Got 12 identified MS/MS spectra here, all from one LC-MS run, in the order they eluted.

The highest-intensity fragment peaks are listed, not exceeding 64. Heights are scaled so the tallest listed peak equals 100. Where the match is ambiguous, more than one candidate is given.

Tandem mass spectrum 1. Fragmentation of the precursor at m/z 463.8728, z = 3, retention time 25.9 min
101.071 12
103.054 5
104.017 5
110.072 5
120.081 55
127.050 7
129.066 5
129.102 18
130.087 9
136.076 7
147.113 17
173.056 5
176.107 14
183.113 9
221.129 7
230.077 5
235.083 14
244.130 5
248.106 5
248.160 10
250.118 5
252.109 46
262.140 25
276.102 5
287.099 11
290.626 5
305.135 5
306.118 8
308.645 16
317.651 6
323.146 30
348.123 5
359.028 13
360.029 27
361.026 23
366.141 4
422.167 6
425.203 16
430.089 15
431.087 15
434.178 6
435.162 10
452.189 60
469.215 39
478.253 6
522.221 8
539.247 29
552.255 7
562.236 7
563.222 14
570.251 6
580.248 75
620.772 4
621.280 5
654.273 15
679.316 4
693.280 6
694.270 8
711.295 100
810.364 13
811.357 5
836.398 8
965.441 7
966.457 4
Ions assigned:
147.113,y1 +K
262.140,y2 +D
425.203,y3 +Y
539.247,y4 +N
654.273,y5 +D
711.295,y6 +G
810.364,y7 +V
252.109,b2 +NH
323.146,b3 +A
452.189,b4 +E
580.248,b5 +Q
290.626,b5++
679.316,b6 +V
129.102,y1-H2O
130.087,y1-NH3
244.130,y2-H2O
522.221,y4-NH3
693.280,y6-H2O
694.270,y6-NH3
235.083,b2-NH3
305.135,b3-H2O
306.118,b3-NH3
434.178,b4-H2O
435.162,b4-NH3
562.236,b5-H2O
563.222,b5-NH3
552.255,a5
173.056,int. GD
230.077,int. DN
287.099,int. GDN
101.071,imm(Q)
110.072,imm(H)
136.076,imm(Y)
Match: NHAEQVGDNYDK (near certain)
Mods: none | Precursor mass error: +0.6 ppm | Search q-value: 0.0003 | Order not shown by the fragments: N1-H2

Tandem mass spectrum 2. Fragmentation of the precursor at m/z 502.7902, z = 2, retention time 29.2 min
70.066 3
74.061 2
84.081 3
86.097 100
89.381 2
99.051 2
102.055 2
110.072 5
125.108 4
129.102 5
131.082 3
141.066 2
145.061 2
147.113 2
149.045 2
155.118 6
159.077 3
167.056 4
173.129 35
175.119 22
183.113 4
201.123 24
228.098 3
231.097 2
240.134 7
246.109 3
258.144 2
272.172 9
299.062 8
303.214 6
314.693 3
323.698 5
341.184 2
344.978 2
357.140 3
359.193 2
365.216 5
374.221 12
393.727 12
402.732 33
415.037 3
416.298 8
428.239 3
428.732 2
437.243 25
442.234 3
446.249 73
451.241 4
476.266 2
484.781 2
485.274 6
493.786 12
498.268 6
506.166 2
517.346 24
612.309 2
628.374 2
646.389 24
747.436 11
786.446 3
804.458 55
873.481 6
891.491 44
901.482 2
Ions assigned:
175.119,y1 +R
303.214,y2 +K
416.298,y3 +L
517.346,y4 +T
646.389,y5 +E
323.698,y5++
747.436,y6 +T
374.221,y6++
804.458,y7 +G
402.732,y7++
891.491,y8 +S
446.249,y8++
201.123,b2 +LS
258.144,b3 +G
359.193,b4 +T
628.374,y5-H2O
314.693,y5-H2O++
365.216,y6-H2O++
786.446,y7-H2O
393.727,y7-H2O++
873.481,y8-H2O
437.243,y8-H2O++
183.113,b2-H2O
240.134,b3-H2O
341.184,b4-H2O
173.129,a2
493.786,precursor-H2O++
131.082,int. GT-CO
141.066,int. GT-H2O
145.061,int. SG
159.077,int. GT
228.098,int. SGT-H2O
231.097,int. TE
246.109,int. SGT
74.061,imm(T)
84.081,imm(K-NH3)
86.097,imm(L/I)
102.055,imm(E)
Match: LSGTETLKR (near certain)
Mods: none | Precursor mass error: -0.4 ppm | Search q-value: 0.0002 | Order not shown by the fragments: none

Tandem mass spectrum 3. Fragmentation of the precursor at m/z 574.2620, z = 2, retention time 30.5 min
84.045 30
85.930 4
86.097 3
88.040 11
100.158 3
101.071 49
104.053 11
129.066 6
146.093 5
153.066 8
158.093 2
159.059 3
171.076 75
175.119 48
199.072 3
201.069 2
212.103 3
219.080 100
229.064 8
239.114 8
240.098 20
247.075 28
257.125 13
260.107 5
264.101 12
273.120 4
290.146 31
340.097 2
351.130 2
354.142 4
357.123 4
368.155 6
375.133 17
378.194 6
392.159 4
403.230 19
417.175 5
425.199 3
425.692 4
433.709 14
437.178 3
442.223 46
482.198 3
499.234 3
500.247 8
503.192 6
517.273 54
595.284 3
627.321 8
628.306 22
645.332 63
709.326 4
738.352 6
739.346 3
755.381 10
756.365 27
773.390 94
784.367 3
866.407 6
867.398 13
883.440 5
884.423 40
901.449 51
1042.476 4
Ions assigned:
175.119,y1 +R
290.146,y2 +D
403.230,y3 +L
517.273,y4 +N
645.332,y5 +Q
773.390,y6 +Q
901.449,y7 +Q
247.075,b2 +DM
375.133,b3 +Q
503.192,b4 +Q
158.093,y1-NH3
273.120,y2-NH3
500.247,y4-NH3
627.321,y5-H2O
628.306,y5-NH3
755.381,y6-H2O
756.365,y6-NH3
378.194,y6-H2O++
883.440,y7-H2O
884.423,y7-NH3
442.223,y7-H2O++
229.064,b2-H2O
357.123,b3-H2O
88.040,a1
219.080,a2
257.125,int. QQ
260.107,int. MQ
84.045,imm(Q-NH3)
86.097,imm(L/I)
101.071,imm(Q)
104.053,imm(M)
Match: DMQQQNLDR (near certain)
Mods: none | Precursor mass error: +0.6 ppm | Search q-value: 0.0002 | Order not shown by the fragments: D1-M2

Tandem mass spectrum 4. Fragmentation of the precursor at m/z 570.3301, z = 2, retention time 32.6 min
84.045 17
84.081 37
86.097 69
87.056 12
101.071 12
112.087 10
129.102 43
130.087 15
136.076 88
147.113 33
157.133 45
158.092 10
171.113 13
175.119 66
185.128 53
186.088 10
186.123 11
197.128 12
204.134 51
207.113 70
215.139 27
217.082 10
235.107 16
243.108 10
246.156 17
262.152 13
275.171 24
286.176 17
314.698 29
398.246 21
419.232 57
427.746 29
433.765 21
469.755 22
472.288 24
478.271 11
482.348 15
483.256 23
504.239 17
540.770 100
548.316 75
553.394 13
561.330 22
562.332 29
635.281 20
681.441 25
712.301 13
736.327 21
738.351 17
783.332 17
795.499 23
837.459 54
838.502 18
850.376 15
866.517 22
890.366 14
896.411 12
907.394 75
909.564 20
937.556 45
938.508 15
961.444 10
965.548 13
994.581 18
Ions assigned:
175.119,y1 +R
472.288,y4 +PVT
314.698,y5++ +R
427.746,y7++ +PE
478.271,y8++ +T
185.128,b2 +AL
286.176,b3 +T
965.548,b9
158.092,y1-NH3
837.459,y7-NH3
419.232,y7-NH3++
938.508,y8-NH3
469.755,y8-NH3++
157.133,a2
561.330,precursor-H2O++
84.045,imm(E-H2O)
86.097,imm(L/I)
112.087,imm(R-NH3)
Match: ALTPERPVTR (near certain)
Mods: none | Precursor mass error: -0.2 ppm | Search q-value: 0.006 | Order not shown by the fragments: A1-L2, P4-E5, P7-T9
Probable second peptide in the scan: AYGNTMEEAR, 2+, precursor 571.25. Ions: b2 235.107, y2 246.156, y4 504.239, y5 635.281, y6 736.327, y7 850.376, y8 907.394

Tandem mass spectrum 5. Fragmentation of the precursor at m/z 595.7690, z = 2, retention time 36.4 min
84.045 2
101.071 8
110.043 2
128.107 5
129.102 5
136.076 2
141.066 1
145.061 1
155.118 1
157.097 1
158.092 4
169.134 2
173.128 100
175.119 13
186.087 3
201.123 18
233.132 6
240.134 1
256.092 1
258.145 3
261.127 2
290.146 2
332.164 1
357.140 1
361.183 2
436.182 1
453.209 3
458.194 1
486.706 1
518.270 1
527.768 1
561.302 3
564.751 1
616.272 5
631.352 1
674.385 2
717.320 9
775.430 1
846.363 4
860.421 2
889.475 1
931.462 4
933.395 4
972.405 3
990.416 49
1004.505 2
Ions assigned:
175.119,y1 +R
290.146,y2 +D
453.209,y3 +Y
616.272,y4 +Y
717.320,y5 +T
846.363,y6 +E
933.395,y7 +S
990.416,y8 +G
201.123,b2 +TV
258.145,b3 +G
158.092,y1-NH3
436.182,y3-NH3
458.194,y7-H2O++
972.405,y8-H2O
486.706,y8-H2O++
240.134,b3-H2O
173.128,a2
129.102,int. VG-CO
145.061,int. GS
157.097,int. VG
84.045,imm(E-H2O)
136.076,imm(Y)
Match: TVGSETYYDR (near certain)
Mods: none | Precursor mass error: -1.4 ppm | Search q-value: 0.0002 | Order not shown by the fragments: T1-V2
Probable second peptide in the scan: NADNTITVGER, 2+, precursor 595.29. Ions: b2 186.087, y3 361.183, y5 561.302, y6 674.385, y7 775.430, y8 889.475, y9 1004.505

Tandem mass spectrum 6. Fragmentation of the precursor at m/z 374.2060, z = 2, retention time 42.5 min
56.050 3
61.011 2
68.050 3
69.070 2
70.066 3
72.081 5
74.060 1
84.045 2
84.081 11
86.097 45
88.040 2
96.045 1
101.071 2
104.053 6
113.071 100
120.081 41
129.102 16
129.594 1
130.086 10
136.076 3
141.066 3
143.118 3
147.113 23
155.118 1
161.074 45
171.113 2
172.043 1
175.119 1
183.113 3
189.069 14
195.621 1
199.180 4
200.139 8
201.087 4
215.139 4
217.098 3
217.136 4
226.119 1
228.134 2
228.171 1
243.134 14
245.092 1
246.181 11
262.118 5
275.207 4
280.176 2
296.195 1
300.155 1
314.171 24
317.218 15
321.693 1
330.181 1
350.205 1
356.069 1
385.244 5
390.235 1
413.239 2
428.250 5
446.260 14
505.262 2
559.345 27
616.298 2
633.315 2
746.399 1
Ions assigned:
147.113,y1 +K
246.181,y2 +V
317.218,y3 +A
446.260,y4 +E
559.345,y5 +L
280.176,y5++
189.069,b2 +GM
129.102,y1-H2O
130.086,y1-NH3
228.171,y2-H2O
428.250,y4-H2O
161.074,a2
143.118,int. AV-CO
171.113,int. AV
201.087,int. EA
215.139,int. LE-CO
243.134,int. LE
300.155,int. EAV
314.171,int. LEA
413.239,int. LEAV
72.081,imm(V)
84.045,imm(E-H2O)
84.081,imm(K-NH3)
86.097,imm(L/I)
104.053,imm(M)
Match: GMLEAVK (near certain)
Mods: none | Precursor mass error: -3.0 ppm | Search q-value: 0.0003 | Order not shown by the fragments: G1-M2

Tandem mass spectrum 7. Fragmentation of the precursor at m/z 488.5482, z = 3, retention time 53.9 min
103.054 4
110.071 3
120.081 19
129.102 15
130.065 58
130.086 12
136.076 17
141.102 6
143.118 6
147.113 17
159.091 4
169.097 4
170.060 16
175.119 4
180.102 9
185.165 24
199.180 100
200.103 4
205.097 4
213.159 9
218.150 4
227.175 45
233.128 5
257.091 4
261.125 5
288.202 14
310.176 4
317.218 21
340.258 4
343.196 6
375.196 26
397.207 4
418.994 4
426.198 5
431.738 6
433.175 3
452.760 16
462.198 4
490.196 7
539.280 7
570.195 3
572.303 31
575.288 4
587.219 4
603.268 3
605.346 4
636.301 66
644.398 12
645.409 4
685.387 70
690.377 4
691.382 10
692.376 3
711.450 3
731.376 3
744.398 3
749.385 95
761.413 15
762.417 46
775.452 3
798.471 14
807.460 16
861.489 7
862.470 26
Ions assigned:
147.113,y1 +K
310.176,y2 +Y
397.207,y3 +S
205.097,b2 +FG
129.102,y1-H2O
130.086,y1-NH3
587.219,b6-NH3
120.081,imm(F)
136.076,imm(Y)
159.091,imm(W)
Match: FGGNNNYNWSYK (very likely)
Mods: none | Precursor mass error: -2.6 ppm | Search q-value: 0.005 | Order not shown by the fragments: F1-G2, G3-W9
Probable second peptide in the scan: LLIM[+15.9949]GDGLK, 2+, precursor 488.28. Ions: b2 227.175, y3 317.218, b3 340.258, y6 636.301, y7 749.385, y8 862.470

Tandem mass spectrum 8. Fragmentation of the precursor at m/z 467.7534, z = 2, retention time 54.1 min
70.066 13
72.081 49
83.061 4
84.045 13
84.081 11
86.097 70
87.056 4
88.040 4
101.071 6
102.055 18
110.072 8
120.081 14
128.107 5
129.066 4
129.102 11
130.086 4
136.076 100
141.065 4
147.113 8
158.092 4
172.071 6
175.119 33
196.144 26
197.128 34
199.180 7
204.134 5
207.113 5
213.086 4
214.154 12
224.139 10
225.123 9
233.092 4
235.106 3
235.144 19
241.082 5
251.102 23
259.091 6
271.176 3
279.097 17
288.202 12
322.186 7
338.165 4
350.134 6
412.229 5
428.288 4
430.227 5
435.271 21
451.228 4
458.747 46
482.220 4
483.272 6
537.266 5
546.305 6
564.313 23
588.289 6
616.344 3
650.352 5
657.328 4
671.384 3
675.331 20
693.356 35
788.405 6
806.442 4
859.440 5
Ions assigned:
175.119,y1 +R
288.202,y2 +I
435.271,y3 +F
564.313,y4 +E
693.356,y5 +E
806.442,y6 +L
158.092,y1-NH3
271.176,y2-NH3
546.305,y4-H2O
224.139,b2-H2O
225.123,b2-NH3
482.220,b4-H2O
101.071,a1
214.154,a2
458.747,precursor-H2O++
84.045,imm(E-H2O)
86.097,imm(L/I)
102.055,imm(E)
120.081,imm(F)
Match: QLEEFIR (near certain)
Mods: none | Precursor mass error: +0.3 ppm | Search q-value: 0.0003 | Order not shown by the fragments: none

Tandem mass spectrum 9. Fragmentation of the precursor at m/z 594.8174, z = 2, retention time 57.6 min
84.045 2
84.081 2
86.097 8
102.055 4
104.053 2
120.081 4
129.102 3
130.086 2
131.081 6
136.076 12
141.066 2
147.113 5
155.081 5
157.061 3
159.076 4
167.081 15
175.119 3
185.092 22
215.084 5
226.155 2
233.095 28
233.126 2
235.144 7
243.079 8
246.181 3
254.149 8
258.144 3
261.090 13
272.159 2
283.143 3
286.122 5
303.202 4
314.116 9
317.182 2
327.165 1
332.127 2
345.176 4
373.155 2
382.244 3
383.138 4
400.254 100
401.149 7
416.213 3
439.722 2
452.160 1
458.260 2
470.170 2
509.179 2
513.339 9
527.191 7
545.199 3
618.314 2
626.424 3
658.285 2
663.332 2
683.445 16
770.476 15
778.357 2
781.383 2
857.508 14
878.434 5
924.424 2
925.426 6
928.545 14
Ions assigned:
147.113,y1 +K
246.181,y2 +V
303.202,y3 +G
400.254,y4 +P
513.339,y5 +I
626.424,y6 +L
683.445,y7 +G
770.476,y8 +S
857.508,y9 +S
928.545,y10 +A
261.090,b2 +EM
332.127,b3 +A
129.102,y1-H2O
130.086,y1-NH3
382.244,y4-H2O
243.079,b2-H2O
314.116,b3-H2O
401.149,b4-H2O
545.199,b6-H2O
658.285,b7-H2O
102.055,a1
233.095,a2
131.081,int. AS-CO
141.066,int. AS-H2O
155.081,int. PG
159.076,int. AS
254.149,int. PGV
258.144,int. SGL
345.176,int. SSGL
84.045,imm(E-H2O)
84.081,imm(K-NH3)
86.097,imm(L/I)
104.053,imm(M)
Match: EMASSGLIPGVK (near certain)
Mods: none | Precursor mass error: -1.5 ppm | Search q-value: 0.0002 | Order not shown by the fragments: E1-M2

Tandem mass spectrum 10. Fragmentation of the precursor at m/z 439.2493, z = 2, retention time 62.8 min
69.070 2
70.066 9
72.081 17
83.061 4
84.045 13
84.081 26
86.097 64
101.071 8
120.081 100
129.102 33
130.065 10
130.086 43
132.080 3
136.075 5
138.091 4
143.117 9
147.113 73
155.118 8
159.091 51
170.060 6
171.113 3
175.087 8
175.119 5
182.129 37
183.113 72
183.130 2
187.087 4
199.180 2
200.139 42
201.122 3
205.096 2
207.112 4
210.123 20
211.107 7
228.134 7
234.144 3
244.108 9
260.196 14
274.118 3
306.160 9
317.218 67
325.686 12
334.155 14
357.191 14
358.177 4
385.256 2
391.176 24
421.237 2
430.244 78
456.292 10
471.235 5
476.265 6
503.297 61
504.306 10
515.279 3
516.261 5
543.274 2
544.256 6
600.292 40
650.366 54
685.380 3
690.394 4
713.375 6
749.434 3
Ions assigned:
147.113,y1 +K
260.196,y2 +I
317.218,y3 +G
503.297,y4 +W
650.366,y5 +F
325.686,y5++
749.434,y6 +V
228.134,b2 +QV
129.102,y1-H2O
130.086,y1-NH3
210.123,b2-H2O
211.107,b2-NH3
357.191,b3-H2O
358.177,b3-NH3
543.274,b4-H2O
544.256,b4-NH3
600.292,b5-H2O
713.375,b6-H2O
101.071,a1
200.139,a2
430.244,precursor-H2O++
143.117,int. GI-CO
171.113,int. GI
244.108,int. WG
306.160,int. FW-CO
334.155,int. FW
391.176,int. FWG
72.081,imm(V)
84.045,imm(Q-NH3)
84.081,imm(K-NH3)
86.097,imm(L/I)
120.081,imm(F)
159.091,imm(W)
Match: QVFWGIK (near certain)
Mods: none | Precursor mass error: -2.0 ppm | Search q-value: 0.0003 | Order not shown by the fragments: none

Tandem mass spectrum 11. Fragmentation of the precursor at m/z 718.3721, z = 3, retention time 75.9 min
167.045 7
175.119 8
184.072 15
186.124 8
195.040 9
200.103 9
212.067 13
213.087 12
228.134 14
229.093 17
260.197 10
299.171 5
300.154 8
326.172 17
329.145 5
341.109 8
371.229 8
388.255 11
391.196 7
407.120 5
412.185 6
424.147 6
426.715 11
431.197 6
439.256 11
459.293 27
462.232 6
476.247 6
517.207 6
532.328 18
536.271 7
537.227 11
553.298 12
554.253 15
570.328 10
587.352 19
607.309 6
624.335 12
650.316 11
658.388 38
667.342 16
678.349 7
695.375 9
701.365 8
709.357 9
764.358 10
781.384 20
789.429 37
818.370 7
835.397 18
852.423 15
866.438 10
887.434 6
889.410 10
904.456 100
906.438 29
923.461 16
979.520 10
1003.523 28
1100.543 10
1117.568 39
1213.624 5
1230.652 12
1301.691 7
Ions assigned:
260.197,y2 +LK
388.255,y3 +Q
459.293,y4 +A
587.352,y5 +Q
658.388,y6 +A
789.429,y7 +M
904.456,y8 +D
1003.523,y9 +V
1117.568,y10 +N
1230.652,y11 +L
1301.691,y12 +A
229.093,b2 +NN
554.253,b5 +PDL
667.342,b6 +L
781.384,b7 +N
852.423,b8 +A
923.461,b9 +A
371.229,y3-NH3
570.328,y5-NH3
887.434,y8-NH3
1100.543,y10-NH3
1213.624,y11-NH3
678.349,y13-NH3++
212.067,b2-NH3
424.147,b4-NH3
537.227,b5-NH3
650.316,b6-NH3
764.358,b7-NH3
835.397,b8-NH3
906.438,b9-NH3
200.103,int. AQ
213.087,int. PD
228.134,int. LN
299.171,int. LNA
326.172,int. PDL
329.145,int. NVD
439.256,int. PDLL
553.298,int. PDLLN
624.335,int. PDLLNA
Match: NNPDLLNAALNVDMAQAQLK (near certain)
Mods: none | Precursor mass error: -0.1 ppm | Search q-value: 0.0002 | Order not shown by the fragments: P3-L5, L19-K20

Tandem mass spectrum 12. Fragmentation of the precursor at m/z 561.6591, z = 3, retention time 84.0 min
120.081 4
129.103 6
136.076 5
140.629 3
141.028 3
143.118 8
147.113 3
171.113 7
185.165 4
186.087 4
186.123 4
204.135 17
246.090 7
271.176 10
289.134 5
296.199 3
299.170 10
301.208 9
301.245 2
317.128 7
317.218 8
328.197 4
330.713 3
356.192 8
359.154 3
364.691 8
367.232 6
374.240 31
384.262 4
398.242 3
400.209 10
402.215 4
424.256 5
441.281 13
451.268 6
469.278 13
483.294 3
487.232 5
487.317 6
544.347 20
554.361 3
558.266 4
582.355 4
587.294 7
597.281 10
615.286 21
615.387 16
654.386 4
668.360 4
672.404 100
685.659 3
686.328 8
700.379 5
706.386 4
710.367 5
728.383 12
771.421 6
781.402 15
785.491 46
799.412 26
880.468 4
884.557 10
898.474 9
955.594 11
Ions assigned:
147.113,y1 +K
204.135,y2 +G
317.218,y3 +I
374.240,y4 +G
487.317,y5 +I
544.347,y6 +G
615.387,y7 +A
672.404,y8 +G
785.491,y9 +I
884.557,y10 +V
955.594,y11 +A
246.090,b3 +MGG
317.128,b4 +A
487.232,b6 +IG
558.266,b7 +A
615.286,b8 +G
728.383,b9 +L
799.412,b10 +A
898.474,b11 +V
129.103,y1-H2O
186.123,y2-H2O
328.197,y8-NH3++
597.281,b8-H2O
710.367,b9-H2O
781.402,b10-H2O
880.468,b11-H2O
289.134,a4
587.294,a8
700.379,a9
771.421,a10
143.118,int. IG-CO
171.113,int. IG
186.087,int. GGA
299.170,int. GGAI
Match: MGGAIGAGLAVIGAGIGIGK (near certain)
Mods: none | Precursor mass error: +0.3 ppm | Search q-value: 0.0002 | Order not shown by the fragments: M1-G3, I5-G6

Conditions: Sample origin: Segatella baroniae B14. Prevotella bryantii B14 was grown anaerobically with or without monensin (ethanol vehicle control) and sampled over 72 h for label-free proteomics. The design compares monensin-treated and control cultures across time points, with triplicate cultures. The sample: strain: B14; material: cells; medium: M2-B. Digestion: trypsin. The spectra come from Q Exactive HF, and fragmentation was by HCD.